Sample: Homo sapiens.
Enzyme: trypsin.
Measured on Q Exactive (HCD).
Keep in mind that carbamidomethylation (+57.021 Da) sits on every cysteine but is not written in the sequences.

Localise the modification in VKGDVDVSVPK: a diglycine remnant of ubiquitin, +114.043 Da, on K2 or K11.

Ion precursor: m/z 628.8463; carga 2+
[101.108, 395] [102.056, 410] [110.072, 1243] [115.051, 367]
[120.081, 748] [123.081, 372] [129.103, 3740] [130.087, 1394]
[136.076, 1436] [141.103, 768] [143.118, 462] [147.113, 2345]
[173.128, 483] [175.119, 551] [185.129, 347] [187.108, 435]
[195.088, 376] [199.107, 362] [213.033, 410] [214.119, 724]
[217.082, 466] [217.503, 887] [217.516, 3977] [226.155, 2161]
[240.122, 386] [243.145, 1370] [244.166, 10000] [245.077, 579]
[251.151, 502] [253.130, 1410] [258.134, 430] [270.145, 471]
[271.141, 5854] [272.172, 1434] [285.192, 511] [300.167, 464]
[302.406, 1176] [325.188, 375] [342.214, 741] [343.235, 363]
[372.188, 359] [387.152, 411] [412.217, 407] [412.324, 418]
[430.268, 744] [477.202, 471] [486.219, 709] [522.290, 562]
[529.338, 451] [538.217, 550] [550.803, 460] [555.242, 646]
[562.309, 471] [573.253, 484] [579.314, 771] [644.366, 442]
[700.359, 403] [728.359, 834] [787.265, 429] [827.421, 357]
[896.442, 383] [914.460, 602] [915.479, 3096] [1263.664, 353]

K2 is the modified position, so the peptide reads VK(gg)GDVDVSVPK. With the modification on K2 there is a fit to y1 at 147.113, y2 at 244.166 and y9 at 915.479; with it on K11 there is not.

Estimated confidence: very strong
Labelled peaks: [(101.108, "Imm-K"), (129.103, "y1-H2O"), (130.087, "y1-NH3"), (147.113, "y1"), (226.155, "y2-H2O"), (244.166, "y2"), (325.188, "b2-NH3"), (342.214, "b2"), (343.235, "y3"), (387.152, "int(GDVD)"), (430.268, "y4"), (529.338, "y5"), (579.314, "y10++"), (644.366, "y6"), (728.359, "b6"), (827.421, "b7"), (896.442, "b8-H2O"), (914.460, "b8"), (915.479, "y9")]